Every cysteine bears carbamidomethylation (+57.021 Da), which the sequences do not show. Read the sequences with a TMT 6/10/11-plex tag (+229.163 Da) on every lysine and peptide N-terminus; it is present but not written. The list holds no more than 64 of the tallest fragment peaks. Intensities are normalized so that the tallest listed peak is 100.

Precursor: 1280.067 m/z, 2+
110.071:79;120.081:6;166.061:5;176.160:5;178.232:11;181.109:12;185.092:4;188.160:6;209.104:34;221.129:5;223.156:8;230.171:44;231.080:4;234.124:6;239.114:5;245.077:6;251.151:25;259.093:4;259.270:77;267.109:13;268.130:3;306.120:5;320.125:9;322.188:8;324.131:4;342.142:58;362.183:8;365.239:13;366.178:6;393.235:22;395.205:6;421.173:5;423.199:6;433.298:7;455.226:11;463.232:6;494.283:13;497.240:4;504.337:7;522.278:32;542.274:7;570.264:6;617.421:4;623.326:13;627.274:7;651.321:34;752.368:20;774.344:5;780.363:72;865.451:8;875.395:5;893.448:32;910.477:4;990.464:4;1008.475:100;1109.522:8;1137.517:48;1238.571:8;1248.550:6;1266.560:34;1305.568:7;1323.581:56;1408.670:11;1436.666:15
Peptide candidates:
* YEEELDEEGIM[Oxidation]TTFGDLHAD (almost certain)
Modifications: oxidation on M11
Chemical formula: C107[13C]4H164N23[15N]O43S
Theoretical neutral mass: 2558.1209 Da
Intensity explained: 81%
Bond coverage: 15 of 19
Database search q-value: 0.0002
Measured neutral mass: 2558.119 Da
Residues whose order the peaks leave open: M11-T12, G15-D16, H18-D20
Fragment ions:
110.071,H immonium
120.081,F immonium
181.109,internal HA-CO
209.104,internal HA
223.156,internal LH-CO
230.171,cleaved tag
245.077,internal DE
251.151,internal LH
259.093,internal EE
320.125,internal FGD
322.188,internal LHA
324.131,y3-H2O
342.142,y3
365.239,a1
366.178,internal DLH
393.235,b1
421.173,internal TFGD
423.199,internal GDLH
455.226,y4
494.283,a2
522.278,b2
623.326,a3
627.274,y6
651.321,b3
752.368,a4
774.344,y7
780.363,b4
865.451,a5
875.395,y8
893.448,b5
990.464,b6-H2O
1008.475,b6
1109.522,a7
1137.517,b7
1238.571,a8
1248.550,b8-H2O
1266.560,b8
1305.568,b9-H2O
1323.581,b9
1408.670,a10
1436.666,b10

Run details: Organism of origin: Bacillus subtilis PY79. Cleaved with trypsin. Measured on Orbitrap Fusion.